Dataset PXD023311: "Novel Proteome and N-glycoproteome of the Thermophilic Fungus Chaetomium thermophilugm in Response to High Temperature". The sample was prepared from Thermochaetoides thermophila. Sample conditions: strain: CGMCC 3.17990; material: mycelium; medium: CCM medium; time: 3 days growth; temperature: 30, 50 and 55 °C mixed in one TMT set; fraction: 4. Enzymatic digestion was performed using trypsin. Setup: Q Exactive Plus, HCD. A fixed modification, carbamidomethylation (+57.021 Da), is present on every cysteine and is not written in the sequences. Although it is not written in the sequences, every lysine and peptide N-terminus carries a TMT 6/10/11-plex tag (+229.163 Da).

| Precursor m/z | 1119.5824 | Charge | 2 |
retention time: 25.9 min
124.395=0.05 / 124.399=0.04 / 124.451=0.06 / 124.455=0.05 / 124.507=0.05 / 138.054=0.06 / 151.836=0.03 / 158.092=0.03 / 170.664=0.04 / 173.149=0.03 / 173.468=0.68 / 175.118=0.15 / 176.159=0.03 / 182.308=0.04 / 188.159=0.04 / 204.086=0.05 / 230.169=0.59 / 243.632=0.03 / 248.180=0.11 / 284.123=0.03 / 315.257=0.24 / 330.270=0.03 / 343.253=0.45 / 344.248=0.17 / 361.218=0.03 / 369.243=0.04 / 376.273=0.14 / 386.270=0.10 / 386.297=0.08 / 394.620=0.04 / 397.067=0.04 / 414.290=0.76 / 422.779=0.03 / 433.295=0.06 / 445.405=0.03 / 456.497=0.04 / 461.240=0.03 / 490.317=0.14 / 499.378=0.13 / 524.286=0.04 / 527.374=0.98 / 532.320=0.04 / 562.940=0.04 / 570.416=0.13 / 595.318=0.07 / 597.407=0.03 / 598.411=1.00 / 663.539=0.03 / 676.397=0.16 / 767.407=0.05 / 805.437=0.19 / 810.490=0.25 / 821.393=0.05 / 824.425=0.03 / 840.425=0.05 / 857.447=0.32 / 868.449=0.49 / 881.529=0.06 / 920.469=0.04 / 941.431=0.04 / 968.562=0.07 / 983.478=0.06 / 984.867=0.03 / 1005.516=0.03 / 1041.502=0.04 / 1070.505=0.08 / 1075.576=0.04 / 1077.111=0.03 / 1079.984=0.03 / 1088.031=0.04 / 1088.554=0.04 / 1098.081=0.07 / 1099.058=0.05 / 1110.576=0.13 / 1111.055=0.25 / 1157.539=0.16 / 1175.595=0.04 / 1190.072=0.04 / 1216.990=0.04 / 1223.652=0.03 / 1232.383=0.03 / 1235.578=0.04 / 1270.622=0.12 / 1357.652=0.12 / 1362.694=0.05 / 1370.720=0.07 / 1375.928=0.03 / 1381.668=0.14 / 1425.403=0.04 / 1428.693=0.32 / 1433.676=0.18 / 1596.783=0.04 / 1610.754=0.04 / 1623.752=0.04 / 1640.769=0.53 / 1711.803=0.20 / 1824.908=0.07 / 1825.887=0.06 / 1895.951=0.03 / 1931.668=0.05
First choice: LALAPDASLSSDTATAYSVR
Confidence: highly likely, 90%
Molecular formula: C94[13C]4H161N24[15N]O34 | Error: -10.7 ppm | Share of listed intensity explained: 60% | Bonds covered: 16 of 19 | Organism: Chaetomium thermophilum | Precursor neutral mass: 2237.150 Da | Residues whose order the peaks leave open: P5-D6, A14-T15, S18-V19
Labelled peaks: 158.092 -> y1-NH3, 175.118 -> y1, 230.169 -> intact tag, 284.123 -> internal APD, 315.257 -> a1, 343.253 -> b1, 361.218 -> y3, 386.297 -> a2, 414.290 -> b2, 499.378 -> a3, 524.286 -> y4, 527.374 -> b3, 570.416 -> a4, 595.318 -> y5, 598.411 -> b4, 767.407 -> y7, 810.490 -> b6, 868.449 -> y8, 881.529 -> b7, 968.562 -> b8, 983.478 -> y9, 1070.505 -> y10, 1110.576 -> p-H2O(2+), 1157.539 -> y11, 1270.622 -> y12, 1357.652 -> y13, 1370.720 -> b12, 1428.693 -> y14, 1623.752 -> y16-NH3, 1640.769 -> y16, 1711.803 -> y17